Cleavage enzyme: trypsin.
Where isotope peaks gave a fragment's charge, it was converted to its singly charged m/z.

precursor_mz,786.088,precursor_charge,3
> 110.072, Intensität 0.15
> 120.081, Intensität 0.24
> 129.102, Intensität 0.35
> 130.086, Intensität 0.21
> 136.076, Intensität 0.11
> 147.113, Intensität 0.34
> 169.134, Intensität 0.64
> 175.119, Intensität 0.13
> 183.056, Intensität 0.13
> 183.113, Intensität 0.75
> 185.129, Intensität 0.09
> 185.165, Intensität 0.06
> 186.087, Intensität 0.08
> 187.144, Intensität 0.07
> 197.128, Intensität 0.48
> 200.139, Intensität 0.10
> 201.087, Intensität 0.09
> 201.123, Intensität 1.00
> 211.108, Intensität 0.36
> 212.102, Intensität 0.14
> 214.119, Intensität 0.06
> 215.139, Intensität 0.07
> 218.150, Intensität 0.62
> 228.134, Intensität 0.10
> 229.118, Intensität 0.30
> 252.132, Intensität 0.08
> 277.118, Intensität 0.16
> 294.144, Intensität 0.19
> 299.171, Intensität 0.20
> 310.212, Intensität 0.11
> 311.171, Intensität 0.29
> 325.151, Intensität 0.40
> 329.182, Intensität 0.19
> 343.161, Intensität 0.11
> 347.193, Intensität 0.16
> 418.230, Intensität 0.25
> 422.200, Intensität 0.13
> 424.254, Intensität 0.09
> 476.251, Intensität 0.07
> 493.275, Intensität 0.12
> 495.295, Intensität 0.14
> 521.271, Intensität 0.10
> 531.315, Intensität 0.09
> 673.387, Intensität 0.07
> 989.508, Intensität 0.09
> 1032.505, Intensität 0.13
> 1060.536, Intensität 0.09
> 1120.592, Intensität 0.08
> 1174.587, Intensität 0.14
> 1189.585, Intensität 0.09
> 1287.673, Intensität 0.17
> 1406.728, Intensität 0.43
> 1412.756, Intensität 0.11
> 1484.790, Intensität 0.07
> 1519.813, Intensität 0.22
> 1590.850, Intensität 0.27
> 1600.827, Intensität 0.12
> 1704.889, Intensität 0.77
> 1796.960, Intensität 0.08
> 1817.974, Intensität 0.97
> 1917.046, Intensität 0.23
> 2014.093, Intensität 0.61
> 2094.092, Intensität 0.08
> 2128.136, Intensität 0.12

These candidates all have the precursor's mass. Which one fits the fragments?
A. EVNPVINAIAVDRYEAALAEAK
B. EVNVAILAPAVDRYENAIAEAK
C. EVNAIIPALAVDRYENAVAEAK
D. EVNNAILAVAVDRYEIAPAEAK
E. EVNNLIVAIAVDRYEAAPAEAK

A = EVNPVINAIAVDRYEAALAEAK.

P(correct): 99%
What each peak is: y1 at 147.113; y2 at 218.150; y3 at 347.193; y4 at 418.230; y5 at 531.315; y7 at 673.387; y13 at 1406.728; y14 at 1519.813; y15 at 1590.850; y16 at 1704.889; y17 at 1817.974; y18 at 1917.046; y19 at 2014.093; y20 at 2128.136; b2 at 229.118; b3 at 343.161; y1-H2O at 129.102; y1-NH3 at 130.086; y2-H2O at 200.139; y3-H2O at 329.182; b2-H2O at 211.108; b3-H2O at 325.151; b4-H2O at 422.200; b5-H2O at 521.271; a2 at 201.123; internal PV-CO at 169.134; internal AI at 185.129; internal NA at 186.087; internal PV at 197.128; internal EA at 201.087; internal NP at 212.102; internal VN at 214.119; internal IN at 228.134; internal INA at 299.171; internal PVI at 310.212; internal VNP at 311.171; internal NPVI at 424.254; internal PVINA at 495.295; imm(Y) at 136.076